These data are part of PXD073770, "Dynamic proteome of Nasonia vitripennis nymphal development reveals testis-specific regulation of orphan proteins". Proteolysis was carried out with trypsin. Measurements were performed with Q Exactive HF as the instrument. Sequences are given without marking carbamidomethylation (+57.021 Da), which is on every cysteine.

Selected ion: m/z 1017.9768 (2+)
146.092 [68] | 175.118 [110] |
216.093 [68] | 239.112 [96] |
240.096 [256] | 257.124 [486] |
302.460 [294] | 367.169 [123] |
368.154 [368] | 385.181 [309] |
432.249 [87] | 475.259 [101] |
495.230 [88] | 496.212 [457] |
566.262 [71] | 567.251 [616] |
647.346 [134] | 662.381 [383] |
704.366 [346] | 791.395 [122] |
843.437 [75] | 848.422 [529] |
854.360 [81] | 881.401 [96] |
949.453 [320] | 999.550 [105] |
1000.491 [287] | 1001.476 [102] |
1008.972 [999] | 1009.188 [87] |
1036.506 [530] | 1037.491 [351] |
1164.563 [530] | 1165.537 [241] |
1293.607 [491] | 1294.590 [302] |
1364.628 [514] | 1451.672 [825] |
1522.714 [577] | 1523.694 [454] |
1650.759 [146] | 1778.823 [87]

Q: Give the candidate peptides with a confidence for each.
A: QQQQASAEQSTGSGGGTGSIR [99%]

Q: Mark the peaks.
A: 1008.972 is precursor-H2O^2; 1451.672 is y16; 567.251 is b5-NH3; 1522.714 is y17; 1036.506 is y12; 1164.563 is y13; 848.422 is y10; 1364.628 is y15; 1293.607 is y14; 257.124 is b2; 496.212 is b4-NH3; 368.154 is b3-NH3; 704.366 is y8; 949.453 is y11; 385.181 is b3; 240.096 is b2-NH3; 1650.759 is y18; 647.346 is y7; 367.169 is b3-H2O; 791.395 is y9; 175.118 is y1; 239.112 is b2-H2O; 881.401 is y19-NH3^2; 495.230 is b4-H2O; 432.249 is y4; 1778.823 is y19; 854.360 is b8-NH3; 566.262 is b5-H2O

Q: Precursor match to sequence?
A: The deviation from the calculated m/z of 1017.9754 is +1.4 ppm.